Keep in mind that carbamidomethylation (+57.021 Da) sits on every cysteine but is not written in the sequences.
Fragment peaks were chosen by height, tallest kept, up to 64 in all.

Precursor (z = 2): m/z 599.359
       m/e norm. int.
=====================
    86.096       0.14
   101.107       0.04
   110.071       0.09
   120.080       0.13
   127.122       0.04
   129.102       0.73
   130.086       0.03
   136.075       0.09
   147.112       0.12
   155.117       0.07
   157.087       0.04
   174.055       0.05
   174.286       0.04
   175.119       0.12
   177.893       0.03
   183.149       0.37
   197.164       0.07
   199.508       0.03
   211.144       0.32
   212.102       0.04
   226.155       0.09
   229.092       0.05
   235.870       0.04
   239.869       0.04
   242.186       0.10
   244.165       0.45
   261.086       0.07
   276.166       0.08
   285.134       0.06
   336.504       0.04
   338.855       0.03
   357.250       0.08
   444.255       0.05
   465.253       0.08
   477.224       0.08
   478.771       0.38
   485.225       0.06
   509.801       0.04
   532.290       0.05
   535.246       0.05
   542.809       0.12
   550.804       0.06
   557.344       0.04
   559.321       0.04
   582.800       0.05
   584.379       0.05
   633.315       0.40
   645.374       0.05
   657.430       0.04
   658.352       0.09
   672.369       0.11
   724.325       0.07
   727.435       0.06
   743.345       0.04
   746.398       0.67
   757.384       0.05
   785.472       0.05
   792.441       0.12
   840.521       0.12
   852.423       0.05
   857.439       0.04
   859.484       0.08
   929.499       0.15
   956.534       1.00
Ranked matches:
1. KIPIIGVNMGR, high, 99%
Elemental formula: C53H96N16O13S
Theoretical neutral mass: 1196.7063 Da
Matched intensity: 37%
Species: Prevotella intermedia
Order taken from the database: K1-I2, G6-V7, N8-G10
Fragment ions: 86.10 (imm. L/I); 101.11 (a1); 175.12 (y1); 242.19 (b2); 477.22 (y4); 478.77 (y9^2); 633.32 (y6); 746.40 (y7); 859.48 (y8); 956.53 (y9)

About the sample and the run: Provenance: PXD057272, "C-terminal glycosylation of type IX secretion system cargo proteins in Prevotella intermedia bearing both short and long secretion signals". The specimen is from Prevotella intermedia ATCC 25611 = DSM 20706. Anaerobic culture 24 h; membrane, vesicle and culture fluid fractions; partial TFMS deglycosylation; SDS-PAGE into 12 gel segments, in-gel trypsin digestion; nanoLC-MS/MS on Orbitrap Fusion Lumos with FAIMS (-25/-45 V), HCD and targeted CID. Experimental condition: strain: ATCC 25611; medium: brain-heart infusion and tryptic soy broth with hemin, vitamin K and cysteine; time: 24 h growth. The proteins underwent trypsin digestion. Instrument = Orbitrap Fusion Lumos.